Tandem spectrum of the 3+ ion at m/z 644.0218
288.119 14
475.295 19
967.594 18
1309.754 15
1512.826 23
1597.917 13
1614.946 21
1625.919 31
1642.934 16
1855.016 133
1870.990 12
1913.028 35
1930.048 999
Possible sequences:
1. REEIVRYLRSVQLPDG - 0.60
Interpreted peaks: y3 at 288.12; b12-17 at 1512.83; a13 at 1614.95; b13-17 at 1625.92; b13 at 1642.93; b15 at 1855.02; p at 1930.05

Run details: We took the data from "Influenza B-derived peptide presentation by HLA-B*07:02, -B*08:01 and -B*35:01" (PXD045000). Sample: Homo sapiens. Sample details: strain: C1R.B*07:02; material: B-lymphoblastoid cells; genotype: transfected with HLA-B*07:02; treatment: uninfected; extract: HLA class I peptides immunopurified with W6/32 antibody; fraction: pool 3. The workflow contained no protease digestion step. Tandem mass spectra were obtained on Q Exactive.